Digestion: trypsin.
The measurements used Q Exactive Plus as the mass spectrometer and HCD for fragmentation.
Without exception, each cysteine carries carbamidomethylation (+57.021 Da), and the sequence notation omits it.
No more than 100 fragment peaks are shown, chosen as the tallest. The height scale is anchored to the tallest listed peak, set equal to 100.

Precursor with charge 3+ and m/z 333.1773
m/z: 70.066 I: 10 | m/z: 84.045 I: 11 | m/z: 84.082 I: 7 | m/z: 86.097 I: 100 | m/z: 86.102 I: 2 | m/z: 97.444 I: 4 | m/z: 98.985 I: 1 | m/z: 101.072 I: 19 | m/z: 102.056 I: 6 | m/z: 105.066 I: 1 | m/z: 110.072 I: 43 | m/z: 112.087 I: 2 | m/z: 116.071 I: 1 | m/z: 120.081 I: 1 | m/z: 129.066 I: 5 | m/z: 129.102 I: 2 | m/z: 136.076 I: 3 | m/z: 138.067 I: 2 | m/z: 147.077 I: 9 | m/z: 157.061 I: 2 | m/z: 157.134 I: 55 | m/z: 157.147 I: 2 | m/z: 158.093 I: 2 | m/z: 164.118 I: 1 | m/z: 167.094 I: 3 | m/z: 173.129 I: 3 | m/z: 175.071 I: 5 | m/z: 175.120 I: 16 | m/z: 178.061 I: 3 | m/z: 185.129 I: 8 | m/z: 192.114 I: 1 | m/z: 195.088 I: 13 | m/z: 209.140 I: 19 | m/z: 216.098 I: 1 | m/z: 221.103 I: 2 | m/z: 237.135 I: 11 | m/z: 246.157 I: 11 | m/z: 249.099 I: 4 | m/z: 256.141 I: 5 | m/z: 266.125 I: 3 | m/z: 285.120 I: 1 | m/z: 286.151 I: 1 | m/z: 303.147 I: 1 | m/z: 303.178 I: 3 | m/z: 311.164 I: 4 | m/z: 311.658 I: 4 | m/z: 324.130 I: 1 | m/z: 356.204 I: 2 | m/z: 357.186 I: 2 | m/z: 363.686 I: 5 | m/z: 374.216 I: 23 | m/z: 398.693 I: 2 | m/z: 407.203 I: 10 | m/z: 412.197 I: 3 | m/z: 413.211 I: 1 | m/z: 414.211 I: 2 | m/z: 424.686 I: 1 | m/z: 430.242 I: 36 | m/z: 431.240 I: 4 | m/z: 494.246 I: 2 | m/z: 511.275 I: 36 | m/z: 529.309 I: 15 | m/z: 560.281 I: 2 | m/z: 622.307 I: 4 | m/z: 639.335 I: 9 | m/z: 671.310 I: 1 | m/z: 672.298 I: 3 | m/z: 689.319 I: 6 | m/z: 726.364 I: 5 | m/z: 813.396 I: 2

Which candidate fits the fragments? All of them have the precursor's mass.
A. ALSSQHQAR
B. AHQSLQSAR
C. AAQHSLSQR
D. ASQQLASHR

A, peptide ALSSQHQAR.

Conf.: confident
Annotated peaks: 175.12 y1 | 246.16 y2 | 374.22 y3 | 511.28 y4 | 256.14 y4²⁺ | 639.34 y5 | 726.36 y6 | 363.69 y6²⁺ | 813.40 y7 | 407.20 y7²⁺ | 185.13 b2 | 158.09 y1-NH3 | 356.20 y3-H2O | 357.19 y3-NH3 | 494.25 y4-NH3 | 622.31 y5-NH3 | 311.66 y5-NH3²⁺ | 398.69 y7-NH3²⁺ | 157.13 a2 | 147.08 internal-SS-CO | 157.06 internal-SS-H2O | 175.07 internal-SS | 216.10 internal-SQ | 266.13 internal-QH | 84.05 imm. Q-NH3 | 86.10 imm. L/I | 101.07 imm. Q | 110.07 imm. H | 112.09 imm. R-NH3